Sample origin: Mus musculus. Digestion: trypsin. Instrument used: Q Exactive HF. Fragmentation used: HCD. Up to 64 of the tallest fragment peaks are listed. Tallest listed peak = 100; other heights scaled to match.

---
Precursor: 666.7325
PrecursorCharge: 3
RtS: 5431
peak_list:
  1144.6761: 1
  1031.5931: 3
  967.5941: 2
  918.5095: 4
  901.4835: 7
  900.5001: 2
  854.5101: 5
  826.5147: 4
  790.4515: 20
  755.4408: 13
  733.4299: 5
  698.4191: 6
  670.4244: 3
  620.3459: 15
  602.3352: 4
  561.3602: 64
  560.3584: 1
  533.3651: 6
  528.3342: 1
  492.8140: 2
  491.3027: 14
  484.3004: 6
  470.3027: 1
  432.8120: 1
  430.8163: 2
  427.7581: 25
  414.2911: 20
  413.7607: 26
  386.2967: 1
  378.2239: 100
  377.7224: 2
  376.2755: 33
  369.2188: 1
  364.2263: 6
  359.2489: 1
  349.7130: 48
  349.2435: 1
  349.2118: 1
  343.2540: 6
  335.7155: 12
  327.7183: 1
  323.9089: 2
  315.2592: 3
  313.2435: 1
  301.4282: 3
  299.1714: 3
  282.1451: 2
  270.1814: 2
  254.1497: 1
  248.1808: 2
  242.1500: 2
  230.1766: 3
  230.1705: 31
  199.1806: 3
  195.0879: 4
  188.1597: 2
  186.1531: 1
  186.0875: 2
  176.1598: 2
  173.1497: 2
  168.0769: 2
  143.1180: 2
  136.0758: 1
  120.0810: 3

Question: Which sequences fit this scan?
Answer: (+229.16)-LAFHGVLLQGLEDK(+229.16) (prob. 99%)

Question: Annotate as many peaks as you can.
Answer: 120.0810 imm. F | 186.0875 int(QG) | 195.0879 int(HG) | 230.1705 tag ion | 242.1500 int(LQ) | 270.1814 int(GVL) | 299.1714 int(LQG) | 315.2592 a1 | 343.2540 b1 | 349.7130 b4²⁺ | 359.2489 y1-NH3 | 369.2188 b5-H2O²⁺ | 376.2755 y1 | 378.2239 b5²⁺ | 386.2967 a2 | 414.2911 b2 | 427.7581 b6²⁺ | 484.3004 b7²⁺ | 491.3027 y2 | 533.3651 a3 | 561.3602 b3 | 602.3352 y3-H2O | 620.3459 y3 | 670.4244 a4 | 698.4191 b4 | 733.4299 y4 | 755.4408 b5 | 790.4515 y5 | 826.5147 a6 | 854.5101 b6 | 900.5001 y6-H2O | 901.4835 y6-NH3 | 918.5095 y6 | 967.5941 b7 | 1031.5931 y7 | 1144.6761 y8